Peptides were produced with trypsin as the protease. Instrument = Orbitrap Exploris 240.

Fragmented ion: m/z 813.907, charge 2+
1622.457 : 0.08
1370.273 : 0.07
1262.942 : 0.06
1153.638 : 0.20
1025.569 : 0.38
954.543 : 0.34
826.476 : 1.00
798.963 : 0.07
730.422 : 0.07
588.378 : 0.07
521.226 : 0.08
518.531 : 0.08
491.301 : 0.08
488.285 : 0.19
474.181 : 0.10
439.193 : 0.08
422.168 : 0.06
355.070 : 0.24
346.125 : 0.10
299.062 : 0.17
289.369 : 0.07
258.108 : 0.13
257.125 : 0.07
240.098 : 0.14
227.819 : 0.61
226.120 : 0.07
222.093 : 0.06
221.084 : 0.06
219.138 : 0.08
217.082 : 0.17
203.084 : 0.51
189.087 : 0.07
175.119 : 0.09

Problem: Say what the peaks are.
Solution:
- y1, 175.12
- y4, 488.29
- y7, 826.48
- y8, 954.54
- y9, 1025.57
- y10, 1153.64
- b2, 217.08
- b3, 346.13
- b4, 474.18
- a2, 189.09
- internal QP, 226.12
- internal EQ-H2O, 240.10
- internal QQ, 257.13
- internal EQ, 258.11

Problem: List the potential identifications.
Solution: SEEQQAQPQLALER
Probability correct: 99%

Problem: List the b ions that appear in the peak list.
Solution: b2, b3 and b4.